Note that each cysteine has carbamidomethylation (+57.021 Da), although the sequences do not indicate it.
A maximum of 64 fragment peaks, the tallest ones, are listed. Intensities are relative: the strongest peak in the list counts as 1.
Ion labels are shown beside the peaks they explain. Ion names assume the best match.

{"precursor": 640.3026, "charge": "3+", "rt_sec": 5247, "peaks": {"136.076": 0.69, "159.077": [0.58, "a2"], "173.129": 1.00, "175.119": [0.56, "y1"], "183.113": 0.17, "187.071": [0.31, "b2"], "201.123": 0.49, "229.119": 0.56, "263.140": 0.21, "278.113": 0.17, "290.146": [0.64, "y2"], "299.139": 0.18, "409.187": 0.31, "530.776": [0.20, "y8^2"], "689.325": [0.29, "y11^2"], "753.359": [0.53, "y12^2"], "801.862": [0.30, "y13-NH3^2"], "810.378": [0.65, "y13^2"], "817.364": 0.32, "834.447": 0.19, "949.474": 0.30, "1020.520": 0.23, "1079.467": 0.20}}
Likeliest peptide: DALNQAMDEEIKRDDR
Probability: 0.90
Alternatives: none found
Molecular formula: C76H127N25O31S; Theoretical neutral mass: 1917.8851 Da; Error: +0.5 ppm; Intensity explained: 45%; Backbone bonds with an ion: 7 of 15; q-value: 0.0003; Source protein: Pyruvate dehydrogenase E1 component subunit beta, mitochondrial (pdhb-1, O44451); Protein positions: 29-44; Measured neutral mass: 1917.886 Da; Residues the ladder does not order: D1-A2, A6-D8, E9-D14

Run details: The sample analysed here came from Caenorhabditis elegans. Sample details: material: whole animals, neuronal proteins labelled by TurboID; genotype: pkc-1(nj3) loss of function; pan-neuronal TurboID; time: young adult; extract: streptavidin-enriched proteins, total peptides. Proteins were cut into peptides with trypsin. Acquisition details: instrument Q Exactive HF, fragmentation HCD.